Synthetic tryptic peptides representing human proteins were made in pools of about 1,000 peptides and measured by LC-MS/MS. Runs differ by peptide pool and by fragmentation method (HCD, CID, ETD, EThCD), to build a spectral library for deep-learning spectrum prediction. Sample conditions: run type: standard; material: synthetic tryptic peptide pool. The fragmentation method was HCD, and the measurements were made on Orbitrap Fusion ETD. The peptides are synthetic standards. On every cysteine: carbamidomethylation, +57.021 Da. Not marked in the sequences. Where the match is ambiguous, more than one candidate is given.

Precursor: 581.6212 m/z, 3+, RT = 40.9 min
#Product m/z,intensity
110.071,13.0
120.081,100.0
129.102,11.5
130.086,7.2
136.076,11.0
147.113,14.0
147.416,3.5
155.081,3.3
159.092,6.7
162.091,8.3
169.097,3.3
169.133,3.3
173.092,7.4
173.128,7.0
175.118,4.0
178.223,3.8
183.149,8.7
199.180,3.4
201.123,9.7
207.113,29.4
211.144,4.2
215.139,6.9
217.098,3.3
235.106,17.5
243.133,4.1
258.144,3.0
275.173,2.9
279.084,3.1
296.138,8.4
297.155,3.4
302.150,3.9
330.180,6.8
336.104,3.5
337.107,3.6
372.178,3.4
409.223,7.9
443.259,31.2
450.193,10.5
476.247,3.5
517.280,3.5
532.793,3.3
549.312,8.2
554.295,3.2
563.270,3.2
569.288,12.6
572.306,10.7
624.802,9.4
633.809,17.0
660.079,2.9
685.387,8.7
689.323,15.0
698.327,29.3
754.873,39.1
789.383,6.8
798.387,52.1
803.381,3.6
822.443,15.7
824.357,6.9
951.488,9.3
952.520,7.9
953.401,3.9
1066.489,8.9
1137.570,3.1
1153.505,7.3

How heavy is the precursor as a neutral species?
M = (m/z − 1.00728) × 3 = 1741.842 Da.

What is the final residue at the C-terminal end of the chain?
K, lysine.

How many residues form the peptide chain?
Its length is 14 residues.

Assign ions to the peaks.
* 110.071 = immonium H
* 120.081 = immonium F
* 129.102 = y1-H2O
* 130.086 = y1-NH3
* 147.113 = y1
* 159.092 = immonium W
* 169.097 = internal-PA
* 173.128 = internal-SL-CO
* 201.123 = internal-SL
* 207.113 = a2
* 215.139 = internal-LE-CO
* 217.098 = b2-H2O
* 235.106 = b2
* 243.133 = internal-LE
* 258.144 = y2-NH3
* 275.173 = y2
* 297.155 = internal-PAQ
* 330.180 = b3-H2O
* 372.178 = internal-LEE
* 443.259 = y4
* 476.247 = y8^2
* 554.295 = y5-H2O
* 569.288 = y9^2
* 572.306 = y5
* 624.802 = y10-H2O^2
* 633.809 = y10^2
* 685.387 = y6
* 689.323 = y11-H2O^2
* 698.327 = y11^2
* 754.873 = y12^2
* 789.383 = y13-H2O^2
* 798.387 = y13^2
* 822.443 = y7
* 951.488 = y8
* 1137.570 = y9

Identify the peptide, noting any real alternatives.
FSLEEWEHLEPAQK [fairly high]

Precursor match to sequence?
Calc. m/z 581.6177, error +6.1 ppm.

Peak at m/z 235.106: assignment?
Peak m/z 235.106 -> b2: the first 2 residues (FS), charge 1+.

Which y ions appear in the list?
y1, y2, y4, y5, y6, y7, y8, y9, y10, y11, y12 and y13.

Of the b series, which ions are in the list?
b2.